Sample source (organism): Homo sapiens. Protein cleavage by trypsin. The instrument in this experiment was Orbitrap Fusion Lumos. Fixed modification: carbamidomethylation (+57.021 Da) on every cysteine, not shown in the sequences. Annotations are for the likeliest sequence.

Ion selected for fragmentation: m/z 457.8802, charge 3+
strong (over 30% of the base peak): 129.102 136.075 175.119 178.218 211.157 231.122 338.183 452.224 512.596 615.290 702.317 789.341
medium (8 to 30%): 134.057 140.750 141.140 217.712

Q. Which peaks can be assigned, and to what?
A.
136.075	Y immonium
452.224	y3
702.317	y5
615.290	y4
338.183	y2
789.341	y6
175.119	y1

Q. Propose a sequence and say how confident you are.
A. KHESTSSYNYR [0.99]

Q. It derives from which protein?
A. Inositol 1,4,5-trisphosphate-gated calcium channel ITPR1 (ITPR1, Q14643), residues 1174 to 1184.

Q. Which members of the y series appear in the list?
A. y1, y2, y3, y4, y5 and y6.